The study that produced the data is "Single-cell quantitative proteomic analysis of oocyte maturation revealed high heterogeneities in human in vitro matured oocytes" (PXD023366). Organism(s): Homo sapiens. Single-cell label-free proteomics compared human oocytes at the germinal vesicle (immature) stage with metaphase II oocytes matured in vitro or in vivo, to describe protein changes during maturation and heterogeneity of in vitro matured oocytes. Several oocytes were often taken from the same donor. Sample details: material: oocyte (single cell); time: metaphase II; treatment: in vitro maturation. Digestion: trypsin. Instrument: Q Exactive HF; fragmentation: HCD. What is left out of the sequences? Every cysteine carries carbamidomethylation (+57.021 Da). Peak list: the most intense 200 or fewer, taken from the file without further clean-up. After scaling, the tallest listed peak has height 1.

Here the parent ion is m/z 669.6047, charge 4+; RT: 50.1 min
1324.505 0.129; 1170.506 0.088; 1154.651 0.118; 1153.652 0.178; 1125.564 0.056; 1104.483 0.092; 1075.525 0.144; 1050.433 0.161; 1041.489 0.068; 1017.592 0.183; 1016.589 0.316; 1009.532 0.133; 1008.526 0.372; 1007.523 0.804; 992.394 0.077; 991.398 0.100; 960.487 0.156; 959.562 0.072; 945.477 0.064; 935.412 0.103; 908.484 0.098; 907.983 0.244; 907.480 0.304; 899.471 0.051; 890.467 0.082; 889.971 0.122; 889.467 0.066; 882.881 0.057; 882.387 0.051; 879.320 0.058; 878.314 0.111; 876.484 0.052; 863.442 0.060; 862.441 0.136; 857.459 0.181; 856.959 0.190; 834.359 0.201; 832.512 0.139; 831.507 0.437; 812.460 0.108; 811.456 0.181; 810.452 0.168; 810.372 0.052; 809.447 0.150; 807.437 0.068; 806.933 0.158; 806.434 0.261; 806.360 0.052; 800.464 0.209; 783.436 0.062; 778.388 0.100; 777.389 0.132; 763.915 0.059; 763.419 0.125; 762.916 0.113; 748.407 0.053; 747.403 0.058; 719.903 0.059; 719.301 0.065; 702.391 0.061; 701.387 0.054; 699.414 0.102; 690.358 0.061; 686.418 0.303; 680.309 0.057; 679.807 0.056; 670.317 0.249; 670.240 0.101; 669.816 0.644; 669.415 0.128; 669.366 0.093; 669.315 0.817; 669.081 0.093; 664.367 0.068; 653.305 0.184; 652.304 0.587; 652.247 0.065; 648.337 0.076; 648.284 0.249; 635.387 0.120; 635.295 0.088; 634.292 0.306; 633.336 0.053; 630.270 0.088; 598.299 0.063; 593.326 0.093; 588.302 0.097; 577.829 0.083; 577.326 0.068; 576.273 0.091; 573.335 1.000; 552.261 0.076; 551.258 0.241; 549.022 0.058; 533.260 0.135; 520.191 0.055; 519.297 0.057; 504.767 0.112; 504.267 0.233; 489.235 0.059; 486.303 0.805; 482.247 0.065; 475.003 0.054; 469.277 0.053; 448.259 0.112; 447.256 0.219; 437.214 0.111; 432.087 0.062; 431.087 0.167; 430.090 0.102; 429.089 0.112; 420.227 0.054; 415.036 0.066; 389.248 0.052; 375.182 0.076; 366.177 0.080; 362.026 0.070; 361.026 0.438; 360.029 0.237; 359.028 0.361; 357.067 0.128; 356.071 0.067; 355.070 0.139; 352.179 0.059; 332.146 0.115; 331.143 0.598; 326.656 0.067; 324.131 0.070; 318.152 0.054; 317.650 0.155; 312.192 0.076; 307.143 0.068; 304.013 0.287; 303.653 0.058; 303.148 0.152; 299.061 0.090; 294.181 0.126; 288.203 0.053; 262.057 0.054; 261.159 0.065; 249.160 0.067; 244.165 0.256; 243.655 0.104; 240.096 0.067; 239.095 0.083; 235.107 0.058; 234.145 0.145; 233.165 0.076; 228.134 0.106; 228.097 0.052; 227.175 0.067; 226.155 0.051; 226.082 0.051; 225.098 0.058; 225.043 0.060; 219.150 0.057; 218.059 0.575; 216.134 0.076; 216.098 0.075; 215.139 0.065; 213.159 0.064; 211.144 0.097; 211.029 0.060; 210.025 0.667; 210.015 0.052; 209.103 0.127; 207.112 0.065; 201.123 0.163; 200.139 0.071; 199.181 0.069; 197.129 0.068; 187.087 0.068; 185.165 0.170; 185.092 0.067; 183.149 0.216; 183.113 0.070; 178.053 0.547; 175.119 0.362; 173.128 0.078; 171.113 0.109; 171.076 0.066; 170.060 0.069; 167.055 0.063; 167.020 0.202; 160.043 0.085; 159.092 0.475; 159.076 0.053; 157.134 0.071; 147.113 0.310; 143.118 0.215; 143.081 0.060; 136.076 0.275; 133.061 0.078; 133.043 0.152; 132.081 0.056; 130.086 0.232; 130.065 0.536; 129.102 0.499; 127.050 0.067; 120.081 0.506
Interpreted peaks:
m/z 175.119: y1 +R
m/z 288.203: y2 +L
m/z 635.387: y5 +SFL
m/z 831.507: y7 +PV
m/z 959.562: y8 +Q
m/z 1016.589: y9 +G
m/z 1153.652: y10 +H
m/z 577.326: y10^2
m/z 762.916: y14^2
m/z 806.434: y15^2 +S
m/z 856.959: y16^2 +T
m/z 907.480: y17^2 +T
m/z 209.103: b2 +HA
m/z 324.131: b3 +D
m/z 437.214: b4 +I
m/z 551.258: b5 +N
m/z 652.304: b6 +T
m/z 326.656: b6^2
m/z 375.182: b7^2 +P
m/z 862.441: b8 +L
m/z 482.247: b9^2 +T
m/z 634.292: b6-18
m/z 317.650: b6-18^2
m/z 366.177: b7-18^2
m/z 945.477: b9-18
m/z 294.181: internal-TPL-18
m/z 312.192: internal-TPL
m/z 120.081: Imm-F
m/z 318.152: b6-18^2 isotope
m/z 552.261: b5 isotope
m/z 577.829: y10^2 isotope
m/z 635.295: b6-18 isotope
m/z 653.305: b6 isotope
m/z 763.419: y14^2 isotope
m/z 763.915: y14^2 2nd isotope
m/z 806.933: y15^2 isotope
m/z 807.437: y15^2 2nd isotope
m/z 832.512: y7 isotope
m/z 857.459: y16^2 isotope
m/z 863.442: b8 isotope
m/z 907.983: y17^2 isotope
m/z 908.484: y17^2 2nd isotope
m/z 1017.592: y9 isotope
m/z 1154.651: y10 isotope
Suggested sequence: HADINTPLTTSSGNLHGQPVSFLLR (99%)
Modifications: none
Molecular formula: C117H187N35O37
Theoretical neutral mass: 2674.3827 Da
Mass error: +2.6 ppm
Bonds covered: 17 of 24
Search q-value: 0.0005
Neutral mass: 2674.390 Da